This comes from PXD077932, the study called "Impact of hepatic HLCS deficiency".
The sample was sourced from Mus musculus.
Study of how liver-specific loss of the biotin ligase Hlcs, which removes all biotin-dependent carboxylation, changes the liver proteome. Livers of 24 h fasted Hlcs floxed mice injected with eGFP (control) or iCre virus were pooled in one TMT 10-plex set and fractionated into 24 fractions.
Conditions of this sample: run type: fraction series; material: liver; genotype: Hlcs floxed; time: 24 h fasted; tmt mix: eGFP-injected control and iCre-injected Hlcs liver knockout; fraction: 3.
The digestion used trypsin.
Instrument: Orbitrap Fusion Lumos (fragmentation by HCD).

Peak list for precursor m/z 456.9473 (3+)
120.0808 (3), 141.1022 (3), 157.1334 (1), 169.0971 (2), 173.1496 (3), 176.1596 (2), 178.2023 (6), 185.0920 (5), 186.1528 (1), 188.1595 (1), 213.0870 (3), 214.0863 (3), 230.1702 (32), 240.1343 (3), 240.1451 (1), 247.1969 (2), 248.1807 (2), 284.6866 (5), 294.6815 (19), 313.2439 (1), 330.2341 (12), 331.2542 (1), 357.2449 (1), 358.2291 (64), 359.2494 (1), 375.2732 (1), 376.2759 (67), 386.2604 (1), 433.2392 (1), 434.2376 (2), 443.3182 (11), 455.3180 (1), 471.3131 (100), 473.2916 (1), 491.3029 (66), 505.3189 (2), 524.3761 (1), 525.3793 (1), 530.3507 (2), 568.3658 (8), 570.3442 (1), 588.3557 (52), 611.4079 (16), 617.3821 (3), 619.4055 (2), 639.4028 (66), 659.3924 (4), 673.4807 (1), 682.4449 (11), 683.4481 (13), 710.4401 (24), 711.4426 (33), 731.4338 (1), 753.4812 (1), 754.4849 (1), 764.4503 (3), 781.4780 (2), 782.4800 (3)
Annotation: 376.28 -> y1 +K(+229.16) | 491.30 -> y2 +D | 588.36 -> y3 +P | 294.68 -> y3(2+) | 659.39 -> y4 +A | 358.23 -> b1 +(+229.16)-Q | 471.31 -> b2 +L | 568.37 -> b3 +P | 639.40 -> b4 +A | 710.44 -> b5 +A | 781.48 -> b6 +A | 359.25 -> y1-NH3 | 473.29 -> y2-H2O | 570.34 -> y3-H2O | 764.45 -> b6-NH3 | 330.23 -> a1 | 443.32 -> a2 | 611.41 -> a4 | 682.44 -> a5 | 753.48 -> a6 | 141.10 -> int(PA-CO) | 169.10 -> int(PA) | 185.09 -> int(PD-CO) | 213.09 -> int(PD) | 240.13 -> int(PAA) | 230.17 -> tag ion
Plausible peptides:
#1 (+229.16)-QLPAAAPDK(+229.16) (almost certain, 99%)
Mods: a TMT 6/10/11-plex tag on the N-terminus and a TMT 6/10/11-plex tag on K9
Elemental formula: C56[13C]8H107N13[15N]2O17
Calculated monoisotopic mass: 1367.8178 Da
Cleavages seen: 8 of 8
Taxon: Mus musculus
Observed mass: 1367.820 Da
Order not fixed by the main ion series: none